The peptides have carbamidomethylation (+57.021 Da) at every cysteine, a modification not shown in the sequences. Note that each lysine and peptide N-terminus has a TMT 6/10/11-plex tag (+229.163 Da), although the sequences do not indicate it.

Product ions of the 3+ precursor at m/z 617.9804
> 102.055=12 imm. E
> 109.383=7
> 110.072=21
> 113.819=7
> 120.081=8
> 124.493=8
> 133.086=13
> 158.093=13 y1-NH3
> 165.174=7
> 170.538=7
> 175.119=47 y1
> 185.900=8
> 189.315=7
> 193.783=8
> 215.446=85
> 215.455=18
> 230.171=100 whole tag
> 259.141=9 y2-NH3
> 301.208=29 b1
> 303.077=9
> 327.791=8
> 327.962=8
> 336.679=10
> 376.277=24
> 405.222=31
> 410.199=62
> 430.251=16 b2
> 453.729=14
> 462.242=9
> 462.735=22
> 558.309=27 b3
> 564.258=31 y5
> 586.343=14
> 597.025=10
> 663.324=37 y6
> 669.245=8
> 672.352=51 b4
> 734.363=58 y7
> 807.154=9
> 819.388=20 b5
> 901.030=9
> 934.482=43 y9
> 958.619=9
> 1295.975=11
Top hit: AEQNM[+15.9949]VSIAVGCATR, very high, 99%
Modified residues: oxidation on M5; Calculated mass: 1850.9182 Da; Intensity explained: 51%; Cleavages seen: 10 of 14; Protein: Transketolase (TKT, P29401); Protein positions: 365-379; Precursor neutral mass: 1850.919 Da; Termini: one end was not made by the enzyme

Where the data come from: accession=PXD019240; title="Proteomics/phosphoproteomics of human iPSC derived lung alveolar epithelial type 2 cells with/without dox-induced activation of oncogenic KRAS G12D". The sample originates from Homo sapiens. Conditions of this sample: strain: iPSC line with NKX2-1 GFP and SFTPC tdTomato reporters; material: iPSC-derived alveolar epithelial type 2 cells; genotype: doxycycline-inducible KRAS G12D in AAVS1; extract: whole proteome; tmt mix: doxycycline vs vehicle. Enzyme: trypsin. Data acquired on Q Exactive HF-X. Fragment peaks have been charge-reduced to 1+ wherever their charge could be determined.